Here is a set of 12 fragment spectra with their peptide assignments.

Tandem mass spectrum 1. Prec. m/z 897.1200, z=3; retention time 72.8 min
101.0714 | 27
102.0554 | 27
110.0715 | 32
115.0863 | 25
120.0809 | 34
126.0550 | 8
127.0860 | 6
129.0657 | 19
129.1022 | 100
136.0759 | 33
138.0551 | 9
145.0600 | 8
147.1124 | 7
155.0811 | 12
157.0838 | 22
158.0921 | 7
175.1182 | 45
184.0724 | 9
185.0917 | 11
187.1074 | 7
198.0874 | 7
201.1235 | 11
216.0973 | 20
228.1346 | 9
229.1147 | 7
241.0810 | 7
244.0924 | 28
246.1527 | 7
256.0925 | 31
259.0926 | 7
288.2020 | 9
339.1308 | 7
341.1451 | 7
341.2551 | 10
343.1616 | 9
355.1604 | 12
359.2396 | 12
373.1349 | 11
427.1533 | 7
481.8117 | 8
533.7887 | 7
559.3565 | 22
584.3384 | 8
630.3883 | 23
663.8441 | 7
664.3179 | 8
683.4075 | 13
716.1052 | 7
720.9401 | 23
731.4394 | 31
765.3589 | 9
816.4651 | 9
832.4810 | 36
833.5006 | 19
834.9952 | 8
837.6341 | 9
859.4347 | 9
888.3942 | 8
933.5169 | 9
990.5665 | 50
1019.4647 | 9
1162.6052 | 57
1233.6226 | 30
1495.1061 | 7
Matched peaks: 101.0714 imm(Q), 102.0554 imm(E), 158.0921 y1-NH3+, 175.1182 y1+, 244.0924 AGD internal, 246.1527 y2+, 341.2551 b3+, 343.1616 VQD internal, 359.2396 y3+, 373.1349 NEE internal, 533.7887 b10-NH3++, 559.3565 y5+, 584.3384 b5+, 630.3883 y6+, 663.8441 b12++, 683.4075 b6+, 731.4394 y7+, 832.4810 y8+, 990.5665 y10+, 1162.6052 y12+, 1233.6226 y13+
Candidate: KLVQDVANNTNEEAGDGTTTATVLAR selected as M+1 - 85%
Calculated mass: 2687.3362 Da
Intensity explained: 43%
Residues whose order the peaks leave open: K1-V3, Q4-D5, A7-E12, G15-D16, G17-T18, T22-V23

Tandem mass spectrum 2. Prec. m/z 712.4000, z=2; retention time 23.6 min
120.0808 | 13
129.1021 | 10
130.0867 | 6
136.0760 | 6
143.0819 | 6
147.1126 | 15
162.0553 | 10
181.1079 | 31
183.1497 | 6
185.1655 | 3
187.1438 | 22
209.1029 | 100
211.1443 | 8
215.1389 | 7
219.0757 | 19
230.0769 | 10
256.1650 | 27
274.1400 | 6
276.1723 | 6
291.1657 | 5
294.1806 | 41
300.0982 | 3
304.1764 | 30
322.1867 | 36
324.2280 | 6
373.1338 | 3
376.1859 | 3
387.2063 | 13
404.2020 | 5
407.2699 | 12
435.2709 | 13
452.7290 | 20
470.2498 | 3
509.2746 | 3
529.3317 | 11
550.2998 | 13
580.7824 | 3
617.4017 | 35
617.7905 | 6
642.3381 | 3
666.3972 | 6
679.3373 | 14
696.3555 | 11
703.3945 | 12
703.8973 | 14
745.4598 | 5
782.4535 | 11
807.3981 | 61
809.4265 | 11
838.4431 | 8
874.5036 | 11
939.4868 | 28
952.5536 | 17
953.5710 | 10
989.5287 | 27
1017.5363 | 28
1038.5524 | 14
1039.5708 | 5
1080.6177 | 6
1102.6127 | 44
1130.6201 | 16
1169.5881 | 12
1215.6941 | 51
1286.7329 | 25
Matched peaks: 120.0808 imm(F), 129.1021 y1-H2O+, 130.0867 y1-NH3+, 147.1126 y1+, 181.1079 a2+, 183.1497 PL-CO internal, 209.1029 b2+, 211.1443 PL internal, 276.1723 y2-H2O+, 294.1806 y2+, 304.1764 b3-H2O+, 322.1867 b3+, 324.2280 PLI internal, 373.1338 DEQ internal, 404.2020 b7++, 435.2709 b4+, 452.7290 b8++, 509.2746 b9++, 550.2998 b5+, 617.4017 y5+, 679.3373 b6+, 703.3945 precursor-H2O++, 703.8973 precursor-H2O++ 13C, 745.4598 y6+, 807.3981 b7+, 874.5036 y7+, 989.5287 y8+, 1017.5363 b9+, 1102.6127 y9+, 1130.6201 b10+, 1215.6941 y10+, 1286.7329 y11+
Candidate: HAIIDEQPLIFK - 99%
Calculated mass: 1422.7871 Da
Intensity explained: 69%
Residues whose order the peaks leave open: none

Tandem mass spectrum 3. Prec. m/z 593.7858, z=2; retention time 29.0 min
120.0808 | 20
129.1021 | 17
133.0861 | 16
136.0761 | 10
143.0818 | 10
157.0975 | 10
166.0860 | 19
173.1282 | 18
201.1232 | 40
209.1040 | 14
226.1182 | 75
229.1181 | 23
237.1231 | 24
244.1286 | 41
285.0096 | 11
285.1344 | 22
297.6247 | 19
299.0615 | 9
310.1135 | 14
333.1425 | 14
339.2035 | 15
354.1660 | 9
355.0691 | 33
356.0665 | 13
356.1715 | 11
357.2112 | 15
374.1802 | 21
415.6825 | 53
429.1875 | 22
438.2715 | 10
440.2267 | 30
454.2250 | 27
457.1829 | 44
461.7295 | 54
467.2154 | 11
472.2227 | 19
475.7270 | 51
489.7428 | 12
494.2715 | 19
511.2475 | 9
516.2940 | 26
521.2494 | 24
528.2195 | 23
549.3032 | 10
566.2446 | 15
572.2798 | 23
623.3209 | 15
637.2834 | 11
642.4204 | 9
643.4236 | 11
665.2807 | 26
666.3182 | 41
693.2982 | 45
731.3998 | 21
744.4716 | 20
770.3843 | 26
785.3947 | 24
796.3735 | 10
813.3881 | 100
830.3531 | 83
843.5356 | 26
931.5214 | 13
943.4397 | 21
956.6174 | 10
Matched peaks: 120.0808 imm(F), 166.0860 y1+, 209.1040 HA internal, 226.1182 b2-H2O+, 237.1231 y2+, 244.1286 b2+, 285.1344 FH internal, 310.1135 HGD internal, 339.2035 b3-H2O+, 356.1715 y3-H2O+, 357.2112 b3+, 374.1802 y3+, 415.6825 y7++, 457.1829 HGDF internal, 472.2227 y8++, 475.7270 b8++, 494.2715 b4+, 511.2475 b9++, 521.2494 y4+, 666.3182 b6+, 693.2982 y6+, 785.3947 a7+, 813.3881 b7+, 830.3531 y7+, 943.4397 y8+
Candidate: [+43.0058]-SLLHGDFHAF - 99%
Calculated mass: 1185.5567 Da
Intensity explained: 54%
Residues whose order the peaks leave open: S1-L2, G5-D6

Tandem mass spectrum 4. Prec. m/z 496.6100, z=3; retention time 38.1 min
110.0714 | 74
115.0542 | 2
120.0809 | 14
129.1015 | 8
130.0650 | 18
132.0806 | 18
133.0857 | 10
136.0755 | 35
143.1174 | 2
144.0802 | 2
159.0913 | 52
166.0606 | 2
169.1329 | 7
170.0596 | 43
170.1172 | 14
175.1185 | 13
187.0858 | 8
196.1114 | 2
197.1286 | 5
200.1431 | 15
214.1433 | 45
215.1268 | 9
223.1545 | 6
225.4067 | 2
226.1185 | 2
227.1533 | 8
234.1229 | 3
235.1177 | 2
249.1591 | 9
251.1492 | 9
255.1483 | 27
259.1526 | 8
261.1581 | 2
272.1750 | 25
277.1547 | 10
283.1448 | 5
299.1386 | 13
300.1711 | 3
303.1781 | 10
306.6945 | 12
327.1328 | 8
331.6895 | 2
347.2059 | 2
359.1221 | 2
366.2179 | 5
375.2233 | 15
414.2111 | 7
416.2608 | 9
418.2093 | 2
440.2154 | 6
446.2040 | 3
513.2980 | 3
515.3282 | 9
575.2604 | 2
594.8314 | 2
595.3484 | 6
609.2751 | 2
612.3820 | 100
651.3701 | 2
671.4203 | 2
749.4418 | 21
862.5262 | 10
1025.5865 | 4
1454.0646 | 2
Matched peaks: 110.0714 imm(H), 136.0755 imm(Y), 159.0913 imm(W), 169.1329 PV-CO internal, 175.1185 y1+, 197.1286 PV internal, 223.1545 LH-CO internal, 235.1177 HP internal, 249.1591 LY-CO internal, 251.1492 LH internal, 272.1750 a2+, 277.1547 LY internal, 299.1386 YY-CO internal, 300.1711 b2+, 303.1781 y2+, 306.6945 y5++, 327.1328 YY internal, 375.2233 y6++, 414.2111 YLH internal, 416.2608 y3+, 440.2154 LYY internal, 513.2980 y8++, 515.3282 y4+, 594.8314 y9++, 612.3820 y5+, 651.3701 y10++, 749.4418 y6+, 862.5262 y7+, 1025.5865 y8+
Candidate: WLYYLHPVLQR - 99%
Calculated mass: 1486.8085 Da
Intensity explained: 62%
Residues whose order the peaks leave open: none

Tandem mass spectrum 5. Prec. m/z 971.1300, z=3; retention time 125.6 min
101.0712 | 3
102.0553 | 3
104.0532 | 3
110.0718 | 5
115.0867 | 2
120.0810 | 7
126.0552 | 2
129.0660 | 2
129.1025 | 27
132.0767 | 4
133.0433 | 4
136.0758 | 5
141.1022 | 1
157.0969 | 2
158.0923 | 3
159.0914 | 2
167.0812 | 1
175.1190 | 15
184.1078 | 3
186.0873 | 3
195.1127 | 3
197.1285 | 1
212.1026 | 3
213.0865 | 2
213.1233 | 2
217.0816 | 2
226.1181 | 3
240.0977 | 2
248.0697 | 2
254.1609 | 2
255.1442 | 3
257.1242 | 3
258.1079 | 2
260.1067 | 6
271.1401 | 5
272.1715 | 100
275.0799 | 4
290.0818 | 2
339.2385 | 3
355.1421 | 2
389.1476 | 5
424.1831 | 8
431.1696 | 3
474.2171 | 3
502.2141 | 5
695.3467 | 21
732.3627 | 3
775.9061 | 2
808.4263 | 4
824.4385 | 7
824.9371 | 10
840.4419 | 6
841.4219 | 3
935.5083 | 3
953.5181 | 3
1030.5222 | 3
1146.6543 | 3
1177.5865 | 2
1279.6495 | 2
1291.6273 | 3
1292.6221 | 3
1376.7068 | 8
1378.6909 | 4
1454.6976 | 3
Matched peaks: 101.0712 imm(Q), 102.0553 imm(E), 120.0810 imm(F), 129.1025 a2+, 133.0433 imm(C(cam)), 157.0969 b2+, 158.0923 y1-NH3+, 175.1190 y1+, 184.1078 PN-CO internal, 195.1127 PP internal, 212.1026 PN internal, 213.0865 DP internal, 226.1181 QP internal, 248.0697 SC[+57.0215] internal, 254.1609 y2-H2O+, 255.1442 y2-NH3+, 257.1242 QQ internal, 271.1401 b3+, 272.1715 y2+, 275.0799 NC[+57.0215] internal, 290.0818 C[+57.0215]E internal, 339.2385 PLK internal, 355.1421 PPC[+57.0215] internal, 424.1831 PPND internal, 431.1696 b4+, 502.2141 PPC[+57.0215]F internal, 695.3467 y6+, 775.9061 y13++, 808.4263 y7+, 824.4385 y14++, 824.9371 y14++ 13C, 1146.6543 y10+
Candidate: GVNC[+57.0215]ETSC[+57.0215]VQQPPC[+57.0215]FPLKIPPNDPR selected as M+1 - 90%
Calculated mass: 2909.3623 Da
Intensity explained: 72%
Residues whose order the peaks leave open: G1-V2, E5-Q11, P13-F15, P16-K18, P20-D23
Apparently also in the isolation window: MQEVYNFNAINNSEIR (2+, m/z 971.46): 260.1067 b2+, 389.1476 b3+, 732.3627 y6+, 1030.5222 y9+, 1177.5865 y10+, 1454.6976 y12+

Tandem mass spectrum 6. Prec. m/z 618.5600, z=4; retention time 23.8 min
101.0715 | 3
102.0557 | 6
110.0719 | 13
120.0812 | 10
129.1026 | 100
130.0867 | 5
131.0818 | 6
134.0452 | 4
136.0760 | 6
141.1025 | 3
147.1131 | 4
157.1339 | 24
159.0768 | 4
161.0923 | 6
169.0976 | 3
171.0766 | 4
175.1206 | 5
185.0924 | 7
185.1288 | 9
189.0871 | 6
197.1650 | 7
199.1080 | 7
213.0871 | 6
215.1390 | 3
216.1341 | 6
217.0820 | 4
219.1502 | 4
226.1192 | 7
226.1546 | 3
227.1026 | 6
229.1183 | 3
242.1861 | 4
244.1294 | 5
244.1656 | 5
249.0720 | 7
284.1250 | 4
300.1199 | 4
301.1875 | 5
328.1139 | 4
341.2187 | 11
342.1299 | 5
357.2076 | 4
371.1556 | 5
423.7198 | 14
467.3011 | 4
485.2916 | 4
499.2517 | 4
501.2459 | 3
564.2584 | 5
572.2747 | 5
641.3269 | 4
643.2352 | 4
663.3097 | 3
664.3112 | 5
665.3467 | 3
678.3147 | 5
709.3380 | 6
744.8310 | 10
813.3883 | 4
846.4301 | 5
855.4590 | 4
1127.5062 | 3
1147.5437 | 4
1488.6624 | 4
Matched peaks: 102.0557 imm(E), 134.0452 y1+, 242.1861 b2+, 249.0720 y2+, 423.7198 y7++, 467.3011 b4-H2O+, 744.8310 y12++, 813.3883 b14++, 846.4301 y7+, 855.4590 b8+, 1147.5437 y9+, 1488.6624 y12+
Candidate: KIKDPDASKPEDWDERAKIDD - 90%
Calculated mass: 2470.1976 Da
Intensity explained: 16%
Residues whose order the peaks leave open: K1-I2, K3-S8, P10-D12, W13-D14, E15-I19

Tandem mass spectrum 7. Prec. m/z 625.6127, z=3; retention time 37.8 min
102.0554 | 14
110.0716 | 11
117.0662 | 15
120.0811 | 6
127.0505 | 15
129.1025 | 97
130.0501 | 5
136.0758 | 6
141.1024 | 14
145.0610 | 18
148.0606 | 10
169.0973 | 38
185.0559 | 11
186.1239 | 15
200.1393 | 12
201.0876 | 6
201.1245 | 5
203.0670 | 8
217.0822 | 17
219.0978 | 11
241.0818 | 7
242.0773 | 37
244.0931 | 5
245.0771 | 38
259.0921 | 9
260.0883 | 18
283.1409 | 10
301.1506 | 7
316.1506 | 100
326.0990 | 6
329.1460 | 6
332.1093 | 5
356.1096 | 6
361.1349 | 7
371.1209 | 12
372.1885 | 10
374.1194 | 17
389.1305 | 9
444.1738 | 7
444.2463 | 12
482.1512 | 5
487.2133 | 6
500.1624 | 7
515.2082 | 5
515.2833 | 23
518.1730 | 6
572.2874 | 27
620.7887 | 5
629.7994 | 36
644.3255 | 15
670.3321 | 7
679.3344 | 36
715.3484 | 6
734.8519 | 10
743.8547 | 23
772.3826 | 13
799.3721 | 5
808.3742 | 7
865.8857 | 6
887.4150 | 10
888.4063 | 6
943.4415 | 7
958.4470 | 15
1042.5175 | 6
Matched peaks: 102.0554 imm(E), 117.0662 a2+, 127.0505 b2-H2O+, 130.0501 y1-H2O+, 141.1024 PA-CO internal, 145.0610 b2+, 148.0606 y1+, 169.0973 PA internal, 185.0559 SD-H2O internal, 186.1239 GK internal, 200.1393 KA internal, 201.0876 y2-H2O+, 203.0670 SD internal, 217.0822 DE-CO internal, 219.0978 y2+, 241.0818 EE-H2O internal, 242.0773 b3-H2O+, 244.0931 ADG internal, 245.0771 DE internal, 259.0921 EE internal, 260.0883 b3+, 301.1506 DGK internal, 316.1506 y3+, 329.1460 GAEA internal, 332.1093 SDE internal, 356.1096 DEE-H2O internal, 361.1349 a4+, 371.1209 b4-H2O+, 372.1885 DGKA internal, 374.1194 DEE internal, 389.1305 b4+, 444.2463 y4+, 500.1624 b5-H2O+, 515.2833 y5+, 518.1730 b5+, 572.2874 y12++, 620.7887 y13-H2O++, 629.7994 y13++, 644.3255 y6+, 670.3321 y14-H2O++, 679.3344 y14++, 734.8519 y15-H2O++, 743.8547 y15++, 772.3826 y8+, 799.3721 y16-H2O++, 808.3742 y16++, 865.8857 y17++, 887.4150 y9+, 958.4470 y10+
Candidate: GSDEEVDGKADGAEAKPAE - 99%
Calculated mass: 1873.8177 Da
Intensity explained: 80%
Residues whose order the peaks leave open: G1-S2, G8-K9, G12-A13

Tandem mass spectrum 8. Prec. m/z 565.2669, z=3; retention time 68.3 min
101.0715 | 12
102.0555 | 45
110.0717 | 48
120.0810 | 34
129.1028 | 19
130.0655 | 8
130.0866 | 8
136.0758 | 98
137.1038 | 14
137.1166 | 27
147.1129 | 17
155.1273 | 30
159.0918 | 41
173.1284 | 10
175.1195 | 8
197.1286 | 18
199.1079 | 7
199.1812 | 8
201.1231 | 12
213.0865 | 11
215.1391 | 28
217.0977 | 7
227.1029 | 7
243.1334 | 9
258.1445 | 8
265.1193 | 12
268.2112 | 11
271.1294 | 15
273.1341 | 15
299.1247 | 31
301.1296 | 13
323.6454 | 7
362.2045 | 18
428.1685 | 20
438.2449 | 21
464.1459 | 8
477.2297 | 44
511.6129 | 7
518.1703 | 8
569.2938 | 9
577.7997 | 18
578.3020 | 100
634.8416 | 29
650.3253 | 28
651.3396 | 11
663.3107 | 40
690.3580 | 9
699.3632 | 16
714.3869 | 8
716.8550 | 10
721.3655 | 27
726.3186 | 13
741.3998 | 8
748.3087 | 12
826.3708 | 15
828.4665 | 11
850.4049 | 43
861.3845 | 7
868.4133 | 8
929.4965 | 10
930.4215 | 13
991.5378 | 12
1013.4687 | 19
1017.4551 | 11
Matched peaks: 101.0715 imm(Q), 102.0555 a1+, 129.1028 y1-H2O+, 130.0866 y1-NH3+, 136.0758 imm(Y), 147.1129 y1+, 159.0918 imm(W), 213.0865 PD internal, 215.1391 a2+, 243.1334 b2+, 258.1445 y2-NH3+, 323.6454 y5-NH3++, 362.2045 y3+, 438.2449 b4-H2O+, 477.2297 y4+, 650.3253 b6-H2O+, 663.3107 y5+, 721.3655 b7-H2O+, 826.3708 y6+, 850.4049 b8-H2O+, 868.4133 b8+, 1013.4687 b9-H2O+
Candidate: ELGRPDAEYWN[+0.9840]SQK - 85%
Calculated mass: 1692.7744 Da
Intensity explained: 45%
Residues whose order the peaks leave open: E1-L2, G3-E8, S12-Q13

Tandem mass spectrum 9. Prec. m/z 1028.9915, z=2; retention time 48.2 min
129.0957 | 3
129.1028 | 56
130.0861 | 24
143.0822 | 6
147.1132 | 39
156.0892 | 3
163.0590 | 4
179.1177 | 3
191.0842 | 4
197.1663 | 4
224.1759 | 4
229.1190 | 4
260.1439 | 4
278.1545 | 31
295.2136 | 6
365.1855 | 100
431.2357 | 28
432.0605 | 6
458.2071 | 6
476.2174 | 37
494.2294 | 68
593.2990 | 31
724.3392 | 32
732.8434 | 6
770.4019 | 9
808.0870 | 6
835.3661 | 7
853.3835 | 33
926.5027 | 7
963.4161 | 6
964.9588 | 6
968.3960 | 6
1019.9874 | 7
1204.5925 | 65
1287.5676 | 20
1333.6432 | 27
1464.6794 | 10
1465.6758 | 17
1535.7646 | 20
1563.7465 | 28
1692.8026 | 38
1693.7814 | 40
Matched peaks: 129.1028 y1-H2O+, 130.0861 y1-NH3+, 147.1132 y1+, 224.1759 b2-H2O+, 229.1190 VE internal, 260.1439 y2-H2O+, 278.1545 y2+, 295.2136 b3-H2O+, 365.1855 y3+, 476.2174 y4-H2O+, 494.2294 y4+, 593.2990 y5+, 724.3392 y6+, 732.8434 b12++, 770.4019 b7+, 835.3661 y7-H2O+, 853.3835 y7+, 926.5027 b8+, 964.9588 y16++, 968.3960 y8+, 1019.9874 precursor-H2O++, 1204.5925 b10+, 1287.5676 y10+, 1333.6432 b11+, 1464.6794 b12+, 1465.6758 b12+ 13C, 1535.7646 a13+, 1563.7465 b13+, 1692.8026 b14+
Candidate: KLAEQAERYDEMVESMK - 99%
Calculated mass: 2055.9605 Da
Intensity explained: 86%
Residues whose order the peaks leave open: L2-E7

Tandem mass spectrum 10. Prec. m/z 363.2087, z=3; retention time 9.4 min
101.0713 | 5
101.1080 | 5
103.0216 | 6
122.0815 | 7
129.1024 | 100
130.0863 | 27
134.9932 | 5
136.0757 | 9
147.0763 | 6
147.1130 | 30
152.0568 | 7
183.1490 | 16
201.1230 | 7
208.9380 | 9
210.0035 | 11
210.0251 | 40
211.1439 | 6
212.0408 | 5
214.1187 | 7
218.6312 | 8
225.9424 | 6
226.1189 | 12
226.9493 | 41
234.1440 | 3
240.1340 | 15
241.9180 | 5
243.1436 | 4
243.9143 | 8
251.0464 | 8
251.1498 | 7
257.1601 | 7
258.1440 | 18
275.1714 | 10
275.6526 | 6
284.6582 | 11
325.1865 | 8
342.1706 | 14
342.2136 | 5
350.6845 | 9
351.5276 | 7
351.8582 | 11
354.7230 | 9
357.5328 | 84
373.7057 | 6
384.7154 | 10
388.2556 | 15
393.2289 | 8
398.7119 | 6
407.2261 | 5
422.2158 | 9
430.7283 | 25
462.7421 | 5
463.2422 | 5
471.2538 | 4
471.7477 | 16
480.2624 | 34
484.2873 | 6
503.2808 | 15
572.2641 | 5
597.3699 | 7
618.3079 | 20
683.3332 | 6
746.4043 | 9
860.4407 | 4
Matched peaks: 101.0713 imm(Q), 101.1080 a1+, 129.1024 y1-H2O+, 130.0863 y1-NH3+, 147.1130 y1+, 211.1439 b2-NH3+, 214.1187 VN internal, 243.1436 NK internal, 257.1601 y2-H2O+, 258.1440 y2-NH3+, 275.1714 y2+, 284.6582 b5-NH3++, 325.1865 b3-NH3+, 342.1706 b6-NH3++, 342.2136 b3+, 350.6845 b6++, 357.5328 precursor-NH3+++, 373.7057 y6++, 388.2556 y3+, 398.7119 b7-NH3++, 407.2261 b7++, 422.2158 y7-NH3++, 430.7283 y7++, 462.7421 b8-NH3++, 463.2422 b8-NH3++ 13C, 471.2538 b8++, 471.7477 y8-NH3++, 480.2624 y8++, 503.2808 y4+, 618.3079 y5+, 683.3332 b6-NH3+, 746.4043 y6+, 860.4407 y7+
Candidate: KVNKDDIQK - 99%
Calculated mass: 1086.6033 Da
Intensity explained: 63%
Residues whose order the peaks leave open: none

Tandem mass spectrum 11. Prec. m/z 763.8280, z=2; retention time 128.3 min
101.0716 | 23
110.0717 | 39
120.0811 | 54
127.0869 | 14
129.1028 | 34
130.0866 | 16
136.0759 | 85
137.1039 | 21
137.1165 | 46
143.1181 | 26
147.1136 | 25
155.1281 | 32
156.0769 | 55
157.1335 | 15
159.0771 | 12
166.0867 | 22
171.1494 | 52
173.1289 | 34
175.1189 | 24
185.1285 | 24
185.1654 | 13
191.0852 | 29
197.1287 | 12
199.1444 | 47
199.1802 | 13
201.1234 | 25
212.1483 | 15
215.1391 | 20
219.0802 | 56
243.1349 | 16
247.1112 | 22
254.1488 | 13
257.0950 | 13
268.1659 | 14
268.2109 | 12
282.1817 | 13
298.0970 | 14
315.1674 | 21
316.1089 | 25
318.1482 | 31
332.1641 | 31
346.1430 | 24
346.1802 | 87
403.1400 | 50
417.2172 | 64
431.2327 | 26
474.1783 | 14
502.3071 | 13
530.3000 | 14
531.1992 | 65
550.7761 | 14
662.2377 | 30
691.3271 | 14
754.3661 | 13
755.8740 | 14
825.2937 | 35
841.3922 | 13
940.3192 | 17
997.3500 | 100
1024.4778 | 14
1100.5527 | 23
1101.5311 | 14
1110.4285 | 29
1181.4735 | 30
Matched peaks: 110.0717 imm(H), 136.0759 imm(Y), 156.0769 y1+, 157.1335 AL-CO internal, 159.0771 AS internal, 171.1494 a2+, 185.1285 AL internal, 191.0852 M[+15.9949]A-CO internal, 199.1444 b2+, 219.0802 M[+15.9949]A internal, 247.1112 VM[+15.9949] internal, 282.1817 b3-CH4SO+, 298.0970 y2-H2O+, 316.1089 y2+, 318.1482 VM[+15.9949]A internal, 332.1641 M[+15.9949]AL internal, 346.1802 b3+, 403.1400 y3+, 417.2172 b4+, 431.2327 VM[+15.9949]AL internal, 474.1783 y4+, 502.3071 a5+, 530.3000 b5+, 531.1992 y5+, 662.2377 y6+, 997.3500 y9+, 1110.4285 y10+, 1181.4735 y11+
Candidate: VVM[+15.9949]ALGDYMGASC[+57.0215]H - 99%
Calculated mass: 1525.6364 Da
Intensity explained: 59%
Residues whose order the peaks leave open: G6-Y8

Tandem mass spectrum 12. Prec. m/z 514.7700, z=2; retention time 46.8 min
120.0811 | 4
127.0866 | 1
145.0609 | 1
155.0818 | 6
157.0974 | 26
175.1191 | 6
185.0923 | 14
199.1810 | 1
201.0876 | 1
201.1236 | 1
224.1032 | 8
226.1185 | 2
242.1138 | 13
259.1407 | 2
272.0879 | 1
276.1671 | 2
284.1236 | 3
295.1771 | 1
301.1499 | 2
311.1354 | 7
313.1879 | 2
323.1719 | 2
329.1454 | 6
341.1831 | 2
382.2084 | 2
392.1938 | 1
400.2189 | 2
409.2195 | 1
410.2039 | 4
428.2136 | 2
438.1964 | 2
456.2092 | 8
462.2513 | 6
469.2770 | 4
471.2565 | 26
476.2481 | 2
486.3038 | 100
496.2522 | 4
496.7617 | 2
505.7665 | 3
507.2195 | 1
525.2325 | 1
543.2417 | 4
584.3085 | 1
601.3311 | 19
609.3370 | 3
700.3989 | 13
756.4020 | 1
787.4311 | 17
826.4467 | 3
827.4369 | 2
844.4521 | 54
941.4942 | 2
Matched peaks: 127.0866 PG-CO internal, 145.0609 GS internal, 155.0818 PG internal, 157.0974 a2+, 175.1191 y1+, 185.0923 b2+, 224.1032 b3-H2O+, 242.1138 b3+, 259.1407 y2-NH3+, 276.1671 y2+, 301.1499 a4+, 311.1354 b4-H2O+, 329.1454 b4+, 341.1831 PGSV internal, 400.2189 a5+, 410.2039 b5-H2O+, 428.2136 b5+, 456.2092 PGSVD internal, 462.2513 y9-H2O++, 469.2770 y4-NH3+, 471.2565 y9++, 486.3038 y4+, 505.7665 precursor-H2O++, 525.2325 b6-H2O+, 543.2417 b6+, 584.3085 y5-NH3+, 601.3311 y5+, 700.3989 y6+, 787.4311 y7+, 826.4467 y8-H2O+, 844.4521 y8+
Candidate: SPGSVDPLTR - 90%
Calculated mass: 1027.5298 Da
Intensity explained: 90%
Residues whose order the peaks leave open: P7-L8

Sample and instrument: Sample: Homo sapiens. Fragmentation = HCD.